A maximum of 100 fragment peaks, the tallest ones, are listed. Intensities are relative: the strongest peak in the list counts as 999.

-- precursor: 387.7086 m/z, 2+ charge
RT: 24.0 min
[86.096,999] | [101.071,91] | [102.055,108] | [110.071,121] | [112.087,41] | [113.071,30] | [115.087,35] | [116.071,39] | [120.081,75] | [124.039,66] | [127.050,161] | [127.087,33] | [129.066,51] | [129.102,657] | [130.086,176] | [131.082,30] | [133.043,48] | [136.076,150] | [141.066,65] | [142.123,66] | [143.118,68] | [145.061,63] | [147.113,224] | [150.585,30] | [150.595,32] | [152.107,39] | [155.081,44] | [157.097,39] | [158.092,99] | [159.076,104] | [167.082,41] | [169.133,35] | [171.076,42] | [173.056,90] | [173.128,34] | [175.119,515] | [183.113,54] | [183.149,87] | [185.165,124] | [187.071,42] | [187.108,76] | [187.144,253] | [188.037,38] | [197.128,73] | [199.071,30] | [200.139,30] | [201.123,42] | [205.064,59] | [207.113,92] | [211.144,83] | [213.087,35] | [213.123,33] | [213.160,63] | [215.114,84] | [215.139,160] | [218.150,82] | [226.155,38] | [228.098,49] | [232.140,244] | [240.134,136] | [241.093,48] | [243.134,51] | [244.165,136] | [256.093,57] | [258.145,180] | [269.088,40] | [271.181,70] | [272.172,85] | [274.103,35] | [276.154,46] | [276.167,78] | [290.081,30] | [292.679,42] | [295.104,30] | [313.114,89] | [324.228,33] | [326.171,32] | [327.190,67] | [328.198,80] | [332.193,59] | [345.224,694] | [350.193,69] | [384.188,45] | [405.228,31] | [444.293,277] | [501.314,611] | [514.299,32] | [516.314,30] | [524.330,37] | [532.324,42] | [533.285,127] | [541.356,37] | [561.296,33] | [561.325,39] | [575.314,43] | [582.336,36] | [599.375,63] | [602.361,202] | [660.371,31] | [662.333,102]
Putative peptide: GDTGVLGR
Certainty: 99%
Mods: none | Elemental formula: C31H55N11O12 | Monoisotopic mass: 773.4032 Da | Share of listed intensity explained: 55% | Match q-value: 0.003 | Protein: Complement component C8 gamma chain (C8G, P07360) | Residues: 104-111 | Termini: one end was not made by the enzyme | Residues the ladder does not order: G1-D2
Peak annotations: immonium L/I at 86.096; y3 at 345.224; internal GV-CO at 129.102; y5 at 501.314; y1 at 175.119; y4 at 444.293; y2 at 232.140; y6 at 602.361; internal TGV at 258.145; internal TGV-H2O at 240.134; internal VL-CO at 185.165; internal TG at 159.076; y1-NH3 at 158.092; b2 at 173.056; b4-H2O at 313.114; y2-NH3 at 215.114; y3-NH3 at 328.198; y7-H2O++ at 350.193; internal TG-H2O at 141.066; a2 at 145.061; internal VL at 213.160; b3-H2O at 256.093; y6-H2O++ at 292.679; immonium R-NH3 at 112.087; internal GV at 157.097; b3 at 274.103; internal TG-CO at 131.082

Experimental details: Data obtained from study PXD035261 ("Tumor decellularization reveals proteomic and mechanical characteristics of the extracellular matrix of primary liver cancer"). The analysed material came from Homo sapiens. The study characterizes the extracellular matrix of primary liver cancers (hepatocellular carcinoma and cholangiocarcinoma) by decellularizing tumor and adjacent liver tissue and profiling the matrix proteome, alongside mechanical testing. Tumor and adjacent non-tumor matrix scaffolds from patients were analyzed by label-free proteomics, some with repeat injections. The protease here was trypsin. Spectra were acquired by HCD fragmentation; the instrument was Orbitrap Fusion Lumos.